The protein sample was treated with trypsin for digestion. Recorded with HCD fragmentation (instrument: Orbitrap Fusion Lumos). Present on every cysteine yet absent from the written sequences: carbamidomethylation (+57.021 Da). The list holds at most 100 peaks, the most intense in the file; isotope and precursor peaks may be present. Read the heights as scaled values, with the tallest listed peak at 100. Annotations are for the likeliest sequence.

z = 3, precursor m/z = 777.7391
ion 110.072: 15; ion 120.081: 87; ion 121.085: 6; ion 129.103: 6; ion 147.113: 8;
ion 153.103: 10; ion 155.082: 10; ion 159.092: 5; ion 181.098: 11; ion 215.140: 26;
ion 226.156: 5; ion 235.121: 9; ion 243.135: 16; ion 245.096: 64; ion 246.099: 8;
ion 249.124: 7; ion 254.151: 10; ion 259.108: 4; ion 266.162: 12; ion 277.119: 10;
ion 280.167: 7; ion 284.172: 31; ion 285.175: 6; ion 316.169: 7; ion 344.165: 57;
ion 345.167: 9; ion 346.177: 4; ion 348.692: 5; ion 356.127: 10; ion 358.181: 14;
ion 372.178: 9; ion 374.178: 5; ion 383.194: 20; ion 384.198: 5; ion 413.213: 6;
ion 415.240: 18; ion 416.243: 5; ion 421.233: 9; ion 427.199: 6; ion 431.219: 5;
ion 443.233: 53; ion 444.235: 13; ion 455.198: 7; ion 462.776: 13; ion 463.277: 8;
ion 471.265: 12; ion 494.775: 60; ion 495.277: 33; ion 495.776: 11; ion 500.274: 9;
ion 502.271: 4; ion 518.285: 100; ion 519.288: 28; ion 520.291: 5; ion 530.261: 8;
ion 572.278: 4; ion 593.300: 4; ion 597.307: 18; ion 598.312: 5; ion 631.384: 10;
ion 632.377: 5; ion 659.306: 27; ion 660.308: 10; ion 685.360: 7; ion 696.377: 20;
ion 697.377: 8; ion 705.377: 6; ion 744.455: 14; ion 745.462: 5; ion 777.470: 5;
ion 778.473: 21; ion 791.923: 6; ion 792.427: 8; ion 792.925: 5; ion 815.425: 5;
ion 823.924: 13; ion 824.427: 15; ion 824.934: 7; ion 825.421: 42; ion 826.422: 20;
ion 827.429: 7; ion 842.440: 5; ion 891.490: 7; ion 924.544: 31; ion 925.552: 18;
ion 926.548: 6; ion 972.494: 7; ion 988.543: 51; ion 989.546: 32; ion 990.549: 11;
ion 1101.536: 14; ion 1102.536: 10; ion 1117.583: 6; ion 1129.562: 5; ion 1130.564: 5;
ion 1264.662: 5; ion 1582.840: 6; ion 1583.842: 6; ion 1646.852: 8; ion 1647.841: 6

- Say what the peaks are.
  110.072 imm H, 120.081 imm F, 121.085 imm F iso1, 129.103 y1-H2O, 147.113 y1, 215.140 a2, 243.135 b2, 254.151 VPG internal, 266.162 y2-H2O, 284.172 y2, 285.175 y2 iso1, 344.165 PM(+15.99)V internal, 345.167 PM(+15.99)V internal iso1, 358.181 PM(+15.99)L internal, 372.178 PHH internal, 383.194 PGVE internal, 384.198 PGVE internal iso1, 421.233 y3, 443.233 PM(+15.99)VV internal, 444.235 PM(+15.99)VV internal iso1, 462.776 y8-CH4SO^2, 463.277 y8-CH4SO^2 iso1, 471.265 PM(+15.99)LI internal, 494.775 y8^2, 495.277 y8^2 iso1, 495.776 y8^2 iso2, 500.274 y4-H2O, 518.285 y4, 519.288 y4 iso1, 520.291 y4 iso2, 530.261 PGVEF internal, 597.307 PM(+15.99)VVPG internal, 598.312 PM(+15.99)VVPG internal iso1, 659.306 PGVEFE internal, 660.308 PGVEFE internal iso1, 685.360 b6, 705.377 PM(+15.99)LIPH internal, 744.455 y6, 745.462 y6 iso1, 791.923 y14-CH4SO^2, 792.427 y14-CH4SO^2 iso1, 792.925 y14-CH4SO^2 iso2, 823.924 y14^2, 824.427 y14^2 iso1, 824.934 y14^2 iso2, 891.490 y7, 924.544 y8-CH4SO, 925.552 y8-CH4SO iso1, 926.548 y8-CH4SO iso2, 988.543 y8, 989.546 y8 iso1, 990.549 y8 iso2, 1117.583 y9, 1264.662 y10, 1582.840 y14-CH4SO, 1583.842 y14-CH4SO iso1, 1646.852 y14, 1647.841 y14 iso1

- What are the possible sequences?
  1. IEPM(+15.99)VVPGVEFEPM(+15.99)LIPHHK	almost certain, 99%